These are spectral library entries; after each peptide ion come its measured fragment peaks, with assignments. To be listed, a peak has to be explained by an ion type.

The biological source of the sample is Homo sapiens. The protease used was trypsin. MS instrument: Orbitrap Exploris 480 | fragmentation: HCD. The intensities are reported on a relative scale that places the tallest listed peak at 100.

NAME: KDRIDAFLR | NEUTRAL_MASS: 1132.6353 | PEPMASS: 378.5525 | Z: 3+
| mass | Relative [%] | Annotation |
| :--- | :--- | :--- |
| 120.081 | 30.05 | imm. F |
| 158.093 | 5.69 | y(1)-NH3 |
| 175.119 | 26.66 | y(1) |
| 192.104 | 4.96 | b(3)-NH3²⁺ |
| 271.176 | 5.90 | y(2)-NH3 |
| 272.136 | 3.16 | int(DR) |
| 288.203 | 15.53 | y(2) |
| 306.161 | 17.20 | b(5)-NH3²⁺ |
| 372.876 | 20.13 | precursor-NH3³⁺ |
| 383.201 | 4.46 | b(3)-NH3 |
| 385.220 | 3.98 | int(DRI) |
| 418.246 | 1.76 | y(3)-NH3 |
| 435.271 | 13.87 | y(3) |
| 437.252 | 4.25 | y(7)-NH3²⁺ |
| 445.764 | 28.10 | y(7)²⁺ |
| 494.272 | 3.85 | y(8)-H2O²⁺ |
| 494.768 | 6.28 | y(8)-NH3²⁺ |
| 500.246 | 14.59 | int(DRID) |
| 503.277 | 100.00 | y(8)²⁺ |
| 506.308 | 24.49 | y(4) |
| 603.326 | 1.87 | y(5)-H2O |
| 611.311 | 5.74 | b(5)-NH3 |
| 621.336 | 10.23 | y(5) |
| 682.356 | 4.25 | b(6)-NH3 |
| 734.415 | 8.40 | y(6) |
| 829.418 | 2.11 | b(7)-NH3 |
Estimated confidence: 0.99

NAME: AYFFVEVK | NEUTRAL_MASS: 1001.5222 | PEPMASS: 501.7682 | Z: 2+
| mass | Relative [%] | Annotation |
| :--- | :--- | :--- |
| 120.081 | 48.02 | imm. F |
| 129.102 | 20.15 | y(1)-H2O |
| 130.087 | 9.95 | y(1)-NH3 |
| 136.076 | 100.00 | imm. Y |
| 147.113 | 18.74 | y(1) |
| 201.123 | 6.03 | int(VE-CO) |
| 207.113 | 72.66 | a(2) |
| 219.149 | 6.67 | int(FV-CO) |
| 229.118 | 9.66 | int(VE) |
| 235.108 | 15.73 | b(2) |
| 246.181 | 18.38 | y(2) |
| 247.144 | 6.77 | int(FV) |
| 267.149 | 14.09 | int(FF-CO) |
| 295.144 | 19.60 | int(FF) |
| 357.214 | 11.02 | y(3)-H2O |
| 375.224 | 8.70 | y(3) |
| 376.185 | 12.98 | int(FVE) |
| 394.212 | 9.55 | int(FFV) |
| 474.288 | 14.98 | y(4) |
| 475.253 | 3.00 | int(FVEV) |
| 523.255 | 11.87 | int(FFVE) |
| 621.358 | 18.54 | y(5) |
| 768.428 | 24.60 | y(6) |
Estimated confidence: 0.99

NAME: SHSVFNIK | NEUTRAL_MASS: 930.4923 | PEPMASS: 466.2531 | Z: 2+
| mass | Relative [%] | Annotation |
| :--- | :--- | :--- |
| 120.081 | 43.12 | imm. F |
| 129.102 | 67.33 | y(1)-H2O |
| 130.086 | 28.54 | y(1)-NH3 |
| 147.113 | 45.32 | y(1) |
| 197.104 | 22.60 | a(2) |
| 207.086 | 11.29 | b(2)-H2O |
| 225.097 | 100.00 | b(2) |
| 260.196 | 10.91 | y(2) |
| 312.130 | 23.03 | b(3) |
| 357.210 | 12.28 | y(3)-NH3 |
| 361.185 | 6.85 | int(VFN) |
| 374.239 | 10.22 | y(3) |
| 413.731 | 8.18 | y(7)-H2O²⁺ |
| 422.736 | 17.34 | y(7)²⁺ |
| 448.218 | 18.68 | int(SVFN) |
| 521.300 | 10.64 | y(4) |
| 558.269 | 9.27 | b(5) |
| 620.382 | 8.12 | y(5) |
| 654.301 | 10.22 | b(6)-H2O |
| 672.310 | 19.82 | b(6) |
| 707.405 | 56.70 | y(6) |
Estimated confidence: 0.99

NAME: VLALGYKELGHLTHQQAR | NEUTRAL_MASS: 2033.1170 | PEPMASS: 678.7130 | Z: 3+
| mass | Relative [%] | Annotation |
| :--- | :--- | :--- |
| 136.076 | 84.50 | imm. Y |
| 175.119 | 70.91 | y(1) |
| 185.165 | 80.43 | a(2) |
| 213.160 | 76.36 | b(2) |
| 284.195 | 46.91 | b(3) |
| 320.170 | 20.68 | y(5)²⁺ |
| 584.315 | 25.02 | y(15)³⁺ |
| 607.992 | 26.13 | y(16)³⁺ |
| 608.332 | 33.91 | y(16)³⁺ 13C |
| 636.338 | 22.77 | y(11)-H2O²⁺ |
| 639.328 | 35.03 | y(5) |
| 645.334 | 23.85 | y(11)²⁺ |
| 709.374 | 30.63 | y(12)²⁺ |
| 740.374 | 52.10 | y(6) |
| 819.426 | 88.25 | y(14)²⁺ |
| 853.468 | 34.24 | y(7) |
| 875.963 | 38.84 | y(15)²⁺ |
| 911.494 | 100.00 | y(16)²⁺ |
| 1047.542 | 32.93 | y(9) |
| 1160.618 | 22.90 | y(10) |
| 1289.668 | 18.93 | y(11) |
Estimated confidence: 0.99

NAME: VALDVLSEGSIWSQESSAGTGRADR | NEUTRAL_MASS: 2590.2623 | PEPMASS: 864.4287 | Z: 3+
| mass | Relative [%] | Annotation |
| :--- | :--- | :--- |
| 143.118 | 18.52 | a(2) |
| 157.134 | 3.11 | int(AL-CO) |
| 171.113 | 33.50 | b(2) |
| 175.119 | 21.03 | y(1) |
| 185.129 | 3.05 | int(AL) |
| 185.164 | 3.28 | int(VL-CO) |
| 187.108 | 3.77 | int(DV-CO) |
| 201.123 | 2.96 | int(LS) |
| 213.160 | 3.47 | int(VL) |
| 215.103 | 5.36 | int(DV) |
| 229.118 | 6.36 | int(LD) |
| 284.197 | 5.91 | b(3) |
| 300.156 | 16.10 | int(ALD) |
| 328.187 | 11.81 | int(LDV) |
| 371.231 | 5.28 | a(4) |
| 399.224 | 32.03 | b(4) |
| 470.298 | 6.73 | a(5) |
| 498.293 | 9.54 | b(5) |
| 661.308 | 5.98 | y(13)²⁺ |
| 754.348 | 13.44 | y(14)²⁺ |
| 810.887 | 5.14 | y(15)²⁺ |
| 854.407 | 8.02 | y(16)²⁺ |
| 882.919 | 42.33 | y(17)²⁺ |
| 938.433 | 3.90 | y(18)-H2O²⁺ |
| 947.438 | 24.21 | y(18)²⁺ |
| 960.449 | 3.31 | y(10)-NH3 |
| 977.481 | 4.10 | y(10) |
| 981.950 | 6.76 | y(19)-H2O²⁺ |
| 990.954 | 100.00 | y(19)²⁺ |
| 1038.491 | 6.84 | y(20)-H2O²⁺ |
| 1047.501 | 85.99 | y(20)²⁺ |
| 1088.028 | 2.73 | y(21)-H2O²⁺ |
| 1089.492 | 3.07 | y(11)-NH3 |
| 1097.036 | 29.59 | y(21)²⁺ |
| 1145.545 | 4.54 | y(22)-H2O²⁺ |
| 1154.545 | 38.31 | y(22)²⁺ |
| 1211.086 | 17.80 | y(23)²⁺ |
| 1246.601 | 6.60 | y(24)²⁺ |
| 1304.584 | 4.69 | y(13)-NH3 |
| 1490.661 | 3.79 | y(14)-NH3 |
Estimated confidence: 0.99

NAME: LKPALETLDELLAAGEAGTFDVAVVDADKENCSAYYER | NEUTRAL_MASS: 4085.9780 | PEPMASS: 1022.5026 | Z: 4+
| mass | Relative [%] | Annotation |
| :--- | :--- | :--- |
| 120.081 | 35.30 | imm. F |
| 136.076 | 25.56 | imm. Y |
| 175.120 | 49.95 | y(1) |
| 187.071 | 35.76 | int(GE) |
| 242.187 | 36.63 | b(2) |
| 258.109 | 42.87 | int(AGE) |
| 315.128 | 35.37 | int(GEAG) |
| 555.807 | 27.81 | b(10)²⁺ |
| 881.397 | 20.19 | y(15)²⁺ |
| 916.916 | 38.18 | y(16)²⁺ |
| 966.437 | 36.09 | y(17)²⁺ |
| 1005.402 | 29.10 | y(8) |
| 1097.485 | 28.68 | y(19)²⁺ |
| 1110.615 | 65.10 | b(10) |
| 1134.458 | 23.77 | y(9) |
| 1148.023 | 26.67 | y(20)²⁺ |
| 1155.084 | 30.56 | b(23)-NH3²⁺ |
| 1176.529 | 100.00 | y(21)²⁺ |
| 1212.041 | 65.76 | y(22)²⁺ |
| 1223.687 | 68.25 | b(11) |
| 1262.543 | 38.93 | y(10) |
| 1276.562 | 29.50 | y(23)²⁺ |
| 1336.758 | 23.08 | b(12) |
| 1340.605 | 44.96 | y(25)²⁺ |
| 1376.128 | 29.67 | y(26)²⁺ |
| 1448.618 | 42.85 | y(12) |
| 1563.641 | 57.22 | y(13) |
| 1662.718 | 72.94 | y(14) |
| 1761.793 | 31.89 | y(15) |
| 1832.825 | 36.42 | y(16) |
Estimated confidence: 0.99